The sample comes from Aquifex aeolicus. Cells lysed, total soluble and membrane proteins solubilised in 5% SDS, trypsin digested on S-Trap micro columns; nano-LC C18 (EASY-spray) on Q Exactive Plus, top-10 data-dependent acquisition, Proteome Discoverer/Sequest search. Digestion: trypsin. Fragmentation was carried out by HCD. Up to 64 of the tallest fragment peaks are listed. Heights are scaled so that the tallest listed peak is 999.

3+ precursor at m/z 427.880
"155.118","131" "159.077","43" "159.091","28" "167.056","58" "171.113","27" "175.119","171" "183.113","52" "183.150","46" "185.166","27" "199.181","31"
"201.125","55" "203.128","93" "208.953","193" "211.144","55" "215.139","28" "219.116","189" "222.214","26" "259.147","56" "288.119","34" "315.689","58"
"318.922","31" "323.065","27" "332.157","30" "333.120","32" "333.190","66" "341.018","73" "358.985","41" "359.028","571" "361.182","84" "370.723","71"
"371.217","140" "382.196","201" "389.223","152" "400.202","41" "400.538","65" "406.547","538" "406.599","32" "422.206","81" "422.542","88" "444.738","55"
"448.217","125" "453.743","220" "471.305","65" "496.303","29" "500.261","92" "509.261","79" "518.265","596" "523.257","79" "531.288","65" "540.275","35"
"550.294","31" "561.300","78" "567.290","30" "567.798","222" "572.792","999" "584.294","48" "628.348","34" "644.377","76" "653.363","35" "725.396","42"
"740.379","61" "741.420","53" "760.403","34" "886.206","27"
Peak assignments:
y1 +R 175.119
y3 +GE 361.182
y4²⁺ +R 259.147
y5²⁺ +I 315.689
y6²⁺ +F 389.223
y7²⁺ +E 453.743
y8²⁺ +E 518.265
y9²⁺ +V 567.798
y4-NH3 500.261
y6-NH3 760.403
y7-H2O²⁺ 444.738
y8-H2O²⁺ 509.261
b2-CH4SO 183.113
a2 219.116
prec-CH4SO³⁺ 406.547
prec-NH3³⁺ 422.206
prec-NH3³⁺ 13C 422.542
Sequence: M[+15.9949]VEEFIRGER, almost certain, 99%
Calculated monoisotopic mass: 1280.6183 Da
Intensity explained: 40%
Backbone bonds with an ion: 8 of 9
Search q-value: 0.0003
From protein: Inositol-3-phosphate synthase (ENJ61_05275, A0A7C5L9K3)
Protein positions: 357-366
Species: Aquifex aeolicus
Neutral mass: 1280.618 Da